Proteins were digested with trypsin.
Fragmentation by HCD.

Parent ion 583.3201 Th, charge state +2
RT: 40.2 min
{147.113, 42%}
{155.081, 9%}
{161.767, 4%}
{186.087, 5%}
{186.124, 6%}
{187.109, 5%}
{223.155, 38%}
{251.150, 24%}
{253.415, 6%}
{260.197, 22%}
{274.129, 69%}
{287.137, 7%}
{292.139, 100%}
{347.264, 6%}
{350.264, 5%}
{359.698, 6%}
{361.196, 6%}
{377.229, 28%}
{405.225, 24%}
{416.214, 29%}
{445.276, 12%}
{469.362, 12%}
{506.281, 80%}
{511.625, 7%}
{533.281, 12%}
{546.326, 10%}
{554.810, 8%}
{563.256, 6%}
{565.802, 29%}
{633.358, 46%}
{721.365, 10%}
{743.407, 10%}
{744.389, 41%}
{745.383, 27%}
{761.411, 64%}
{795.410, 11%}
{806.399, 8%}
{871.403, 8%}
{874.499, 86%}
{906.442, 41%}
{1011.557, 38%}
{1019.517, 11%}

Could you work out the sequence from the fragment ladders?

The 2+ precursor ion, m/z 583.3201, has neutral mass 1164.626 Da.

Series: y; read from: C-terminus; start: water plus a proton (19.018):
y1 147.113: +128.095 = K
y2 260.197: +113.084 = L/I
y4 445.276: +185.079 = a gap that could be A + N, or G + Q
y5 546.326: +101.050 = T
y6 633.358: +87.032 = S
y7 761.411: +128.053 = Q
y8 874.499: +113.088 = L/I
y9 1011.557: +137.058 = H
Subtract the last y ion from the whole peptide (MH+): 154.08 = a gap that could be G + P

Series: b; read from: N-terminus; start: a proton (1.007):
b2 155.081: +154.074 = a gap that could be G + P
b3 292.139: +137.058 = H
b4 405.225: +113.086 = L/I
b5 533.281: +128.056 = Q
b7 721.365: +188.084 = a gap that could be S + T
b9 906.442: +185.077 = a gap that could be A + N, or G + Q
b10 1019.517: +113.075 = L/I
Gap from the last b ion to MH+ - H2O: 128.11 = K

These singly charged ions give only part of the sequence: <154.074>HLQST<185.077>LK. Mass does not tell L from I, so L stands for either.

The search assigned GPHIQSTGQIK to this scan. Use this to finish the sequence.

GP accounts for the 154.074 gap (calc. 154.074).
GQ accounts for the 185.077 gap (calc. 185.080).
Total: 1164.625 Da calculated, 1164.626 Da from the precursor.

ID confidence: firm, 99%
Explained peaks: 147.113 y1, 155.081 b2, 186.087 internal-GQ, 223.155 internal-HI-CO, 251.150 internal-HI, 260.197 y2, 274.129 b3-H2O, 287.137 internal-TGQ, 292.139 b3, 377.229 a4, 405.225 b4, 445.276 y4, 506.281 y9^2, 533.281 b5, 546.326 y5, 554.810 y10^2, 633.358 y6, 721.365 b7, 743.407 y7-H2O, 744.389 y7-NH3, 761.411 y7, 874.499 y8, 906.442 b9, 1011.557 y9, 1019.517 b10